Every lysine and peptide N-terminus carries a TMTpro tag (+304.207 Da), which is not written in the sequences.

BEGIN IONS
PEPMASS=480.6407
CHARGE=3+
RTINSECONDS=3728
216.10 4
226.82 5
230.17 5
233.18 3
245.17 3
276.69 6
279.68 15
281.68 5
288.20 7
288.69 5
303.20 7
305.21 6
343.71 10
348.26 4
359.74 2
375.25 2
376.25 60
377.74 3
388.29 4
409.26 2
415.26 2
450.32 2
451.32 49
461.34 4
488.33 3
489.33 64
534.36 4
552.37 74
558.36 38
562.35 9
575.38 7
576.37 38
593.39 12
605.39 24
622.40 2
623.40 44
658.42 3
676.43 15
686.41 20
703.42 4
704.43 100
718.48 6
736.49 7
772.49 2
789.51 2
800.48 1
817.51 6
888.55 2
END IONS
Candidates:
1. ALSQLATK, near certain, 99%
Chemical formula: C52[13C]14H116N12[15N]4O18 | Precursor error: -0.1 ppm | Backbone bonds with an ion: 7 of 7 | Organism: Bdellovibrio bacteriovorus | Neutral mass: 1438.900 Da | Stretches of unproven order: none
Marked peaks: b(4) (704.43) | y(2) (552.37) | b(2) (489.33) | b(1) (376.25) | y(1) (451.32) | y(3) (623.40) | b(3)-H2O (558.36) | b(3) (576.37) | y(3)-H2O (605.39) | b(4)-H2O (686.41) | a(4) (676.43) | y(4) (736.49) | y(3)-H2O²⁺ (303.20) | whole tag (305.21) | y(4)-H2O (718.48) | b(5) (817.51) | y(2)²⁺ (276.69) | a(1) (348.26) | y(2)-H2O (534.36) | a(2) (461.34) | int. SQ (216.10) | y(4)-H2O²⁺ (359.74) | a(5) (789.51) | b(6) (888.55) | b(5)-NH3 (800.48)

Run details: The material is from Bdellovibrio bacteriovorus HD100. Sample details: strain: HD100 and K-12 MG1655; material: cell pellet; genotype: wild type; medium: Ca/HEPES buffer. Digested with trypsin. The data come from Orbitrap Fusion Lumos.